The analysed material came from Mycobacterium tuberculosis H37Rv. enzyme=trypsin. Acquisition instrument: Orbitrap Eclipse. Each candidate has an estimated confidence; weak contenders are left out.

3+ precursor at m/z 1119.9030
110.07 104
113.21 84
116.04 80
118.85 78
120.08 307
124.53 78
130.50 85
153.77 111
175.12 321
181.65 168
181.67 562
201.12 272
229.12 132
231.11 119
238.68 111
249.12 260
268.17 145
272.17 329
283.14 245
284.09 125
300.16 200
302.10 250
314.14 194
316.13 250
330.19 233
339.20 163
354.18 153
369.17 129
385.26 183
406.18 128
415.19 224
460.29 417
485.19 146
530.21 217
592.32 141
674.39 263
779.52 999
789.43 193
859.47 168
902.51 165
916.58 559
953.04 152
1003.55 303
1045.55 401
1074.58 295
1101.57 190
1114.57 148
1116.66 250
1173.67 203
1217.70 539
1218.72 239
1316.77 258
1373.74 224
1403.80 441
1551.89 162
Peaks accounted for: 175.12 (y1+), 272.17 (y2+), 385.26 (y3+), 779.52 (y7+), 916.58 (y8+), 1116.66 (y10+), 1217.70 (y11+), 1316.77 (y12+), 1403.80 (y13+), 229.12 (b2+), 530.21 (b5+), 859.47 (y16-H2O++), 1101.57 (y21-NH3++), 201.12 (a2+), 231.11 (int FT-H2O), 249.12 (int FT), 283.14 (int PAN), 284.09 (int DGE-H2O), 300.16 (int GEL), 302.10 (int DGE), 316.13 (int PMS), 354.18 (int PANA), 415.19 (int LDGE), 110.07 (imm. H), 120.08 (imm. F)
Leading candidate: DLDGELFTFTPMSPANAFSVTAEHPLLAIPR (prob. 90%)
Elemental formula: C153H233N37O46S; Precursor mass error: +3.6 ppm; Protein's organism: Mycobacterium tuberculosis; Measured neutral mass: 3356.687 Da; Order taken from the database: D1-L2, D3-E5, L6-F18, A22-E23, P25-A28